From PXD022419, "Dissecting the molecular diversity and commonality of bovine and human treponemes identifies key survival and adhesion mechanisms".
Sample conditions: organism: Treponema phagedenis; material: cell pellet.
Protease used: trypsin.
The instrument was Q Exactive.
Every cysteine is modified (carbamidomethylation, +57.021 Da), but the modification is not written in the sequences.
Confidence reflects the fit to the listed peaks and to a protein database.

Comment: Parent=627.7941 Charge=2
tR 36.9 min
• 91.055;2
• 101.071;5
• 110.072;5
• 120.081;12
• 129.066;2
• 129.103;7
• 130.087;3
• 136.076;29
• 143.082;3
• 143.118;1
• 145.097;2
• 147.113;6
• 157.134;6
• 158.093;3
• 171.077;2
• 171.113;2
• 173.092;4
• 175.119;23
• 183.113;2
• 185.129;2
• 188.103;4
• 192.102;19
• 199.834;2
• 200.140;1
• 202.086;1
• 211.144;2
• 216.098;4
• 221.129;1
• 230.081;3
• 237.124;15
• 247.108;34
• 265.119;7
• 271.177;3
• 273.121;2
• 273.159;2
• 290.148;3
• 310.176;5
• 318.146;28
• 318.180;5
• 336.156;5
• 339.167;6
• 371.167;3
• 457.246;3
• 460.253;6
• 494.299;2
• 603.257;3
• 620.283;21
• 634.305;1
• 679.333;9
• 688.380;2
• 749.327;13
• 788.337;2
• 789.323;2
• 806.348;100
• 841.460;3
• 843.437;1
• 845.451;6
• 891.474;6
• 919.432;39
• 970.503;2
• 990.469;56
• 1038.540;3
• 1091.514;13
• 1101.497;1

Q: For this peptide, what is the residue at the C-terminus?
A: Residue: arginine (R).

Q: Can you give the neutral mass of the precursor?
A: By the relation M = (m/z − 1.00728) × 2, M is 1253.574 Da.

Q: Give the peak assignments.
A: y1 +R at 175.119, y2 +D at 290.148, y4 +GI at 460.253, y5 +C at 620.283, y6 +E at 749.327, y7 +G at 806.348, y8 +L at 919.432, y9 +A at 990.469, y10 +T at 1091.514, b2 +YT at 265.119, b3 +A at 336.156, y1-NH3 at 158.093, y2-NH3 at 273.121, y5-NH3 at 603.257, y7-H2O at 788.337, y7-NH3 at 789.323, b2-H2O at 247.108, b3-H2O at 318.146, a2 at 237.124, internal LG-CO at 143.118, internal TA-CO at 145.097, internal AL-CO at 157.134, internal LG at 171.113, internal TA at 173.092, internal AL at 185.129, imm Y at 136.076

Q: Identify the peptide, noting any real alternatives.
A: YTALGECGIDR
Chance of being right: 99%
Next best: none in contention

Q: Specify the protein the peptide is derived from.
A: Hydrolase, TatD family (FUT82_12840, A0A0B7GZX3, Treponema phagedenis), residues 102 to 112.

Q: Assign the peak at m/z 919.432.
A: At m/z 919.432 the ion is y8, which denotes the last 8 residues (LGECGIDR), charge 1+.